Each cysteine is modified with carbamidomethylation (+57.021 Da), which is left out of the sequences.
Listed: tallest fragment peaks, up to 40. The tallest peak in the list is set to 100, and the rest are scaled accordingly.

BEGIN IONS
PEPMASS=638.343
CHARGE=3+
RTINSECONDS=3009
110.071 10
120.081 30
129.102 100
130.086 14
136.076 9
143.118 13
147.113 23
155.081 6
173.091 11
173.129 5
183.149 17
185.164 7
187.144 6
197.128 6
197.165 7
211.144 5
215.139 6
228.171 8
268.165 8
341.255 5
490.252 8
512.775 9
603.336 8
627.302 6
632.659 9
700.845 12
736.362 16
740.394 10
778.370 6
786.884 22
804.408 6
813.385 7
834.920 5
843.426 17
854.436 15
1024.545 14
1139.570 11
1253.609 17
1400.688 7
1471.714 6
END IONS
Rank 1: KVITAFNDGLNHLDS[Formyl]LK
Est. probability: 85%
Lower-ranked matches: something else (15%)
Mods: formylation on S15
Molecular formula: C85H137N23O27
Calculated monoisotopic mass: 1912.0054 Da
Intensity explained: 82%
Bonds covered: 12 of 16
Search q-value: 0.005
Observed mass: 1912.007 Da
Peak labels:
* 110.07 = imm. H
* 120.08 = imm. F
* 129.10 = y1-H2O
* 130.09 = y1-NH3
* 147.11 = y1
* 155.08 = TA-H2O internal
* 173.09 = TA internal
* 187.14 = IT-CO internal
* 197.13 = IT-H2O internal
* 211.14 = b2-NH3
* 215.14 = IT internal
* 228.17 = b2
* 341.26 = b3
* 490.25 = y4
* 512.78 = y9^2
* 603.34 = y5
* 700.85 = y12^2
* 736.36 = y13^2
* 740.39 = y6
* 778.37 = y14-NH3^2
* 786.88 = y14^2
* 834.92 = y15-NH3^2
* 843.43 = y15^2
* 854.44 = y7
* 1024.55 = y9
* 1139.57 = y10
* 1253.61 = y11
* 1400.69 = y12
* 1471.71 = y13

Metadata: Species listed for the study: Homo sapiens and Mus musculus. Mouse cerebellum lysed in 8 M urea, in-solution trypsin digestion, label-free nLC-ESI-MS/MS on Orbitrap Exploris 480; sacsin immunoprecipitation eluates from differentiated SH-SY5Y cells analysed on Q Exactive HF. Recorded for this sample: strain: C57BL/6; material: cerebellum; genotype: Sacs knockout; extract: whole tissue lysate (8 M urea); method: Orbitrap Exploris 480. Enzyme: trypsin. The peptide ions were fragmented by HCD.